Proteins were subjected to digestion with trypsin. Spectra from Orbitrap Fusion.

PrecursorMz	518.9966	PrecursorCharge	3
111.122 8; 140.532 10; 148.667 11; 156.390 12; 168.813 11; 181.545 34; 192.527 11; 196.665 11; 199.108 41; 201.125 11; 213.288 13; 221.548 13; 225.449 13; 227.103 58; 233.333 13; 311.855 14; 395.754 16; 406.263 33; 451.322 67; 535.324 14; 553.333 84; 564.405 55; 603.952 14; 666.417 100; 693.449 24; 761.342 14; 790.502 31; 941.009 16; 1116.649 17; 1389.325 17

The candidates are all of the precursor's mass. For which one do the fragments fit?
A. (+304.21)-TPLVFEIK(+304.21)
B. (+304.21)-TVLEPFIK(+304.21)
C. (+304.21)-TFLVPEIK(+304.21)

Choice C ((+304.21)-TFLVPEIK(+304.21)).

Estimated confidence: 0.99
Assignments: 451.32 is y1+; 564.41 is y2+; 693.45 is y3+; 790.50 is y4+; 395.75 is y4++; 406.26 is b1+; 553.33 is b2+; 666.42 is b3+; 535.32 is b2-H2O+; 199.11 is internal-PE-CO; 227.10 is internal-PE